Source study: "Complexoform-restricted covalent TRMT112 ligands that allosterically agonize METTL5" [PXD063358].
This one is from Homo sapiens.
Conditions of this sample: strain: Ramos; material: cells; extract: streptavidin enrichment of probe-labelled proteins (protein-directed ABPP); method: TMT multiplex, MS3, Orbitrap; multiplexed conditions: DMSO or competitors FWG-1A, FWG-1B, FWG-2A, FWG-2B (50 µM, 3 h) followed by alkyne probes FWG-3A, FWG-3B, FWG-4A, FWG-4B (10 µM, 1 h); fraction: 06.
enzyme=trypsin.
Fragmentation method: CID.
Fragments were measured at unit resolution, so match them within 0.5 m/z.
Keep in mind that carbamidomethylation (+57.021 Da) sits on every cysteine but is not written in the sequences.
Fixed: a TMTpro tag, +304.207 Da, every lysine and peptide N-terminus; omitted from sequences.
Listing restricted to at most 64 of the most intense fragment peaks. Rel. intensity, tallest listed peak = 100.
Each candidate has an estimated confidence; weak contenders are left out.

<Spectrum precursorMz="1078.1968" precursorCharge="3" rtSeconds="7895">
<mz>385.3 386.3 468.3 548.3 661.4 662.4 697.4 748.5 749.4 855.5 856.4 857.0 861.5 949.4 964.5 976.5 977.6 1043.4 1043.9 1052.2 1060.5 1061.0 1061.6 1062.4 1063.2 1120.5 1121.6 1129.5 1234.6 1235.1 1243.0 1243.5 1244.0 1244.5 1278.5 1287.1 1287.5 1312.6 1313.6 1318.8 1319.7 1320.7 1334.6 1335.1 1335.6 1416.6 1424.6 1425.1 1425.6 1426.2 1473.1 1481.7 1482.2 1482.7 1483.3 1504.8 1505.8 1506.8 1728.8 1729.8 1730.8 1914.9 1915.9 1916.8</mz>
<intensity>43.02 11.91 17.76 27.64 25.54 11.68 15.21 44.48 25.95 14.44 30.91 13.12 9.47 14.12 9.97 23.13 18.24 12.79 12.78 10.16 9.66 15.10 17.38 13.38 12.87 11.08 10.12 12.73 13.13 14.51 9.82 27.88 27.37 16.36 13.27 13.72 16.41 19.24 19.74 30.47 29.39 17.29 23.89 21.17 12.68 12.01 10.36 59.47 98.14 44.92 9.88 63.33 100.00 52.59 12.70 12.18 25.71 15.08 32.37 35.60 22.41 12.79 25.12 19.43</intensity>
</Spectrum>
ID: YTQGTGGDEVDDSVSVNDIDLSLYIPR (probable)
Molecular formula: C133[13C]7H219N33[15N]2O52
Theoretical neutral mass: 3231.5744 Da
Matched intensity: 46%
Cleavages seen: 13 of 26
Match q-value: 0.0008
Source protein: Zinc finger CCCH domain-containing protein 15 (ZC3H15, Q8WU90)
Position in protein: 314-340
Protein's organism: Homo sapiens
Interpreted peaks: y3 (385.3), y3 13C (386.3), b1 (468.3), y4 (548.3), y5 (661.4), y5 13C (662.4), b3 (697.4), y6 (748.5), y6 13C (749.4), b5 (855.5), b14-H2O^2 (856.4), y7 (861.5), y8 (976.5), y8 13C (977.6), b19^2 (1129.5), b21^2 (1243.5), b22^2 (1287.1), b10 (1312.6), b10 13C (1313.6), y11 (1318.8), y11 13C (1319.7), b24^2 (1425.1), b25^2 (1481.7), y13 (1504.8), b14 (1728.8), b14 13C (1729.8), b16 (1914.9)